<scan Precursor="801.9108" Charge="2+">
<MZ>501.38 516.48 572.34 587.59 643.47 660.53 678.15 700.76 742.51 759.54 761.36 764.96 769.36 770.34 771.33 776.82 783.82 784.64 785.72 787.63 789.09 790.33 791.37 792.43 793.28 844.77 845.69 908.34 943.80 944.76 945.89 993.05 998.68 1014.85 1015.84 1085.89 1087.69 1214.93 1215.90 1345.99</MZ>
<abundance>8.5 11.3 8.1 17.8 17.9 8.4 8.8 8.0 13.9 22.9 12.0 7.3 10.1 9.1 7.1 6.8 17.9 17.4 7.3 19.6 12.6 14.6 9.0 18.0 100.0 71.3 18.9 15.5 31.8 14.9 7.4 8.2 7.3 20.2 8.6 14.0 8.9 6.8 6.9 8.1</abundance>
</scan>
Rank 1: QEMEAAVGSLAGAIAGK
Match confidence: very strong, 99%
PTMs: none | Elemental formula: C67H115N19O24S | Precursor mass error: -0.8 ppm | Explained intensity: 71% | Backbone bonds with an ion: 11 of 16 | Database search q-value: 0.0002 | Observed mass: 1601.807 Da
What each peak is: precursor-H2O^2 793.28; y10 844.77; y11 943.80; b7 759.54; y12 1014.85; y9 787.63; y10+i 845.69; b6-NH3 643.47; y7 587.59; y11+i 944.76; y13 1085.89; b7-NH3 742.51; y6 516.48; b11 1087.69; y12+i 1015.84; b4-NH3 501.38; b6 660.53; b5-NH3 572.34; y15 1345.99; y8 700.76; b10-H2O 998.68; b13 1215.90; y14 1214.93

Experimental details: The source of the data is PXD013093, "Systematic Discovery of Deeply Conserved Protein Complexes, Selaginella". The sample was obtained from Selaginella moellendorffii. Sample conditions: run type: fraction series; material: green tissue; extract: native protein extract, size exclusion chromatography; fraction: SEC fraction 23. Enzyme: trypsin. Data were collected on Orbitrap Fusion Lumos. Expect fragment mass errors of up to 0.5 m/z.